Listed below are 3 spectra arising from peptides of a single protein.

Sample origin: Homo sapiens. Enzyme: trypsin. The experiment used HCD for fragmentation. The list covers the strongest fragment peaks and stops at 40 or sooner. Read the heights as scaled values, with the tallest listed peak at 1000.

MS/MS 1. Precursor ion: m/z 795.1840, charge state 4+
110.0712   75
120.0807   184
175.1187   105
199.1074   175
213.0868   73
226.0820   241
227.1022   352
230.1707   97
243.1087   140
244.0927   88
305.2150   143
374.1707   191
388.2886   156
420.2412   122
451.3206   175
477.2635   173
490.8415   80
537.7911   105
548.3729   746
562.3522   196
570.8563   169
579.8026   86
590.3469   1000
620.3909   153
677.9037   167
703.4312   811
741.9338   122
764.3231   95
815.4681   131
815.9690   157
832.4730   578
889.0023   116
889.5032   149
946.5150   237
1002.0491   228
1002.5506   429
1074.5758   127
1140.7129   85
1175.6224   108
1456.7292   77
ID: (+304.21)-DGLLENQTPEFFQDVC(+57.02)K(+304.21)PK(+304.21) (prob. 0.99)
Peak annotations:
m/z 590.3469: b3
m/z 703.4312: b4
m/z 548.3729: y2
m/z 832.4730: b5
m/z 1002.5506: y11^2+ 13C
m/z 227.1022: int. PE
m/z 226.0820: int. EN-H2O
m/z 946.5150: b6
m/z 1002.0491: y11^2+
m/z 562.3522: a3
m/z 374.1707: int. PEF
m/z 120.0807: imm F
m/z 199.1074: int. TP
m/z 451.3206: y1
m/z 477.2635: b2
m/z 570.8563: y4^2+
m/z 677.9037: y6^2+
m/z 815.9690: y8^2+ 13C
m/z 620.3909: y5^2+
m/z 889.5032: y9^2+ 13C
m/z 305.2150: cleaved tag
m/z 243.1087: int. NQ
m/z 815.4681: y8^2+
m/z 1074.5758: b7
m/z 420.2412: b1
m/z 741.9338: y7^2+
m/z 889.0023: y9^2+
m/z 1175.6224: b8
m/z 764.3231: int. PEFFQD
m/z 244.0927: int. EN
m/z 1140.7129: y4
m/z 490.8415: y3^2+

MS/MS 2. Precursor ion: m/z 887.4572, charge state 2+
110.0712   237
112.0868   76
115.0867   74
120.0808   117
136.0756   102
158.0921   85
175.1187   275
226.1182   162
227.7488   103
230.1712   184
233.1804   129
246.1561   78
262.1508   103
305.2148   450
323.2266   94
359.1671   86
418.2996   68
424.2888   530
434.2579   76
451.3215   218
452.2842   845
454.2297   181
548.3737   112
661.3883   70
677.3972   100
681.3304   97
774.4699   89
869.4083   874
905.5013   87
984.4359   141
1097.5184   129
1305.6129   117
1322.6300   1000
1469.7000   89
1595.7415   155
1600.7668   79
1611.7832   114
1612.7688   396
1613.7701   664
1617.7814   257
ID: (+304.21)-FPQLDSTSFANSR (prob. 0.99)
Peak annotations:
m/z 1322.6300: y12
m/z 869.4083: y8
m/z 452.2842: b1
m/z 424.2888: a1
m/z 305.2148: cleaved tag
m/z 175.1187: y1
m/z 454.2297: int. PQLD
m/z 226.1182: int. PQ
m/z 984.4359: y9
m/z 1097.5184: y10
m/z 1305.6129: y12-NH3
m/z 120.0808: imm F
m/z 262.1508: y2
m/z 677.3972: b3
m/z 681.3304: y6
m/z 905.5013: b5
m/z 359.1671: y3-NH3
m/z 158.0921: y1-NH3
m/z 112.0868: imm R-NH3

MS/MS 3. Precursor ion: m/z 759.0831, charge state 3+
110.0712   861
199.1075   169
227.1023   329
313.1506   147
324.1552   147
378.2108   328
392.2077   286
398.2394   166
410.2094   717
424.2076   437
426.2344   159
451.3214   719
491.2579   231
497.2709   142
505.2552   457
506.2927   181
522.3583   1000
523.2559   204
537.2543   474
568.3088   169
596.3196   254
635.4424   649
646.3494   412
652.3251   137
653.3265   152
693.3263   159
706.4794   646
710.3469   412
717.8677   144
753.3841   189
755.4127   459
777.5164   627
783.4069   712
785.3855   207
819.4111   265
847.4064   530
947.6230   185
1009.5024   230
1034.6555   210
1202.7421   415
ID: (+304.21)-SNM(+15.99)GHPEPASGLAALAK(+304.21) (prob. 0.99)
Peak annotations:
m/z 522.3583: y2
m/z 110.0712: imm H
m/z 451.3214: y1
m/z 783.4069: b5-CH4SO
m/z 635.4424: y3
m/z 706.4794: y4
m/z 777.5164: y5
m/z 847.4064: b5
m/z 537.2543: b7^2+
m/z 424.2076: b5^2+
m/z 1202.7421: y10
m/z 646.3494: b4-CH4SO
m/z 710.3469: b4
m/z 227.1023: int. PE
m/z 819.4111: a5
m/z 1009.5024: b7-CH4SO
m/z 1034.6555: y8
m/z 785.3855: b13^2+
m/z 947.6230: y7
m/z 506.2927: b2
m/z 199.1075: int. PE-CO
m/z 426.2344: int. PASGL
m/z 693.3263: b11^2+
m/z 653.3265: b3
m/z 313.1506: int. PASG
m/z 324.1552: int. PEP
m/z 497.2709: int. PASGLA

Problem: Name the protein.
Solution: Fatty acid synthase (FASN, P49327).